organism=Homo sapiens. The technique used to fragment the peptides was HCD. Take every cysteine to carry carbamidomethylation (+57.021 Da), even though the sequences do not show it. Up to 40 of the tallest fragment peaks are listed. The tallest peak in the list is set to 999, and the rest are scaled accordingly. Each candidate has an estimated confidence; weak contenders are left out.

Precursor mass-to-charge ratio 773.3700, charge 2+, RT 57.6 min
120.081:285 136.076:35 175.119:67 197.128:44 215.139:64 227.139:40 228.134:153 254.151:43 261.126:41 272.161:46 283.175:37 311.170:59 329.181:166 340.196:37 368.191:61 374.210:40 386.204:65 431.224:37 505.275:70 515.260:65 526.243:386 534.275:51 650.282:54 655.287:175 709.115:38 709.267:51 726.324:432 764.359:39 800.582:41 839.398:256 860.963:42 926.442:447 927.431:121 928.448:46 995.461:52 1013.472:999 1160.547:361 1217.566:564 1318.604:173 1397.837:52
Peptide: GGLTGFSSLAEGYMR [0.99]
Modified residues: none; Calculated mass: 1544.7293 Da; Precursor mass error: -2.5 ppm; Taxon: Homo sapiens; Precursor neutral mass: 1544.725 Da
Peak annotations:
120.081 285 imm(F)
136.076 35 imm(Y)
175.119 67 y1
197.128 44 internal LT-H2O
215.139 64 internal LT
227.139 40 ?
228.134 153 b3
254.151 43 internal GLT-H2O
261.126 41 ?
272.161 46 internal GLT
283.175 37 ?
311.170 59 b4-H2O
329.181 166 b4
340.196 37 ?
368.191 61 b5-H2O
374.210 40 ?
386.204 65 b5
431.224 37 ?
505.275 70 ?
515.260 65 b6-H2O
526.243 386 y4
534.275 51 ?
650.282 54 ?
655.287 175 y5
709.115 38 ?
709.267 51 ?
726.324 432 y6
764.359 39 precursor-H2O²⁺
800.582 41 ?
839.398 256 y7
860.963 42 ?
926.442 447 y8
927.431 121 ?
928.448 46 ?
995.461 52 y9-H2O
1013.472 999 y9
1160.547 361 y10
1217.566 564 y11
1318.604 173 y12
1397.837 52 ?